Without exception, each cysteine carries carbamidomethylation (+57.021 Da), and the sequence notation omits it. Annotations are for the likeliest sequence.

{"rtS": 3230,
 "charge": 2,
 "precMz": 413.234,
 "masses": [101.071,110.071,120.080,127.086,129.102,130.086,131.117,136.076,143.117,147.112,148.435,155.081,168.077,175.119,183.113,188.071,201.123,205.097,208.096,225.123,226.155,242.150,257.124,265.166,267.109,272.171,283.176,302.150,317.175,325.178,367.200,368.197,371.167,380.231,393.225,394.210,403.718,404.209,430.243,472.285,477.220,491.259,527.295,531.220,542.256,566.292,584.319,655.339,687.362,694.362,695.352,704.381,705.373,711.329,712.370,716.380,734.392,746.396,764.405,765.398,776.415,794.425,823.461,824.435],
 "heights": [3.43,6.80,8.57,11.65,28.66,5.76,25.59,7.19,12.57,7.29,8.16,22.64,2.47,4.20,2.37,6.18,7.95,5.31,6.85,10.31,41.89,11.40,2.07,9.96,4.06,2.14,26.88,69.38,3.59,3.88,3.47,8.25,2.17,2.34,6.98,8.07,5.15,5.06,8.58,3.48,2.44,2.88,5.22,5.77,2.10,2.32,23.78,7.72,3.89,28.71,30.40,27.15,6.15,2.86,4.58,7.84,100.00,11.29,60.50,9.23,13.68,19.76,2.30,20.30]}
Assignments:
ion	m/z
y(1) +W	205.097
y(2) +P	302.150
y(3) +K	430.243
y(4) +P	527.295
y(5) +G	584.319
y(6) +Q	712.370
b(2) +IQ	242.150
y(6)-NH3	695.352
b(2)-NH3	225.123
internal GPK	283.176
internal GPKP	380.231
Imm-Q	101.071
Candidate peptides:
#1 IQGPKPW | 99%
Calculated mass: 824.4545 Da | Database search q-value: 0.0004 | Residues the ladder does not order: none

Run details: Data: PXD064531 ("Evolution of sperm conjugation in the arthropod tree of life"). Recorded for this sample: organism: Cuerna striata; material: spermatostyles (pooled from several males); extract: SDS-PAGE gel slice, in-gel tryptic digest; fraction: gel slice 2. Protease for the digest: trypsin. Measurements were performed with Orbitrap Fusion Lumos as the instrument.